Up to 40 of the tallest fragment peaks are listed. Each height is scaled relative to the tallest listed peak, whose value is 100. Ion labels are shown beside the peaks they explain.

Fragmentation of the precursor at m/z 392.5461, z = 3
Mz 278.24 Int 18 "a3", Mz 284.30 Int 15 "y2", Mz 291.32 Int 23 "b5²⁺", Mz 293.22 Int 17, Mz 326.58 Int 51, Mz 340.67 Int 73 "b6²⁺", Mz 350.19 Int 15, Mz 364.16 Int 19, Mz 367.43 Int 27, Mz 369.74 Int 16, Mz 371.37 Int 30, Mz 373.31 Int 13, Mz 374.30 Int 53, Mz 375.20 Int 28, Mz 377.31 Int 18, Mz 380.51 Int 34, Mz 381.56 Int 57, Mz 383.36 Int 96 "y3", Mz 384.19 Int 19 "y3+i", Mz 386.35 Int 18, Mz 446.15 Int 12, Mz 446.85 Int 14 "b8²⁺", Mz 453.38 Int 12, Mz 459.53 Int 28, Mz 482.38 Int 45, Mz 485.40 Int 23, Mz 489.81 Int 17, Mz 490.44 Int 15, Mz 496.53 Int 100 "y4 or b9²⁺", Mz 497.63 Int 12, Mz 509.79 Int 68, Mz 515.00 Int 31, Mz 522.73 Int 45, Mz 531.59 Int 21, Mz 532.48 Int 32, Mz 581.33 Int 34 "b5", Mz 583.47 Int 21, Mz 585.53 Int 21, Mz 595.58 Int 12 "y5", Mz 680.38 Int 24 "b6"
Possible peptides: {"HAPC[+57.0215]DVLVVR[+10.0083]": "tentative"}

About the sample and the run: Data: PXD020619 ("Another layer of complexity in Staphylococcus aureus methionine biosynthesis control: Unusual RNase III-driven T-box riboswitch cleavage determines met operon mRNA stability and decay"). Sample: Staphylococcus aureus subsp. aureus str. Newman. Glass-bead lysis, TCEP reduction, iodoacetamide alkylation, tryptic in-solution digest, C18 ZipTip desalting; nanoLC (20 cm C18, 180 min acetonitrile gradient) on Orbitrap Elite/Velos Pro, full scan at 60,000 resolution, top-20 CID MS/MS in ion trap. Digestion enzyme: trypsin. Fragmentation | CID. Low-resolution MS/MS; allow 0.5 m/z on fragment masses.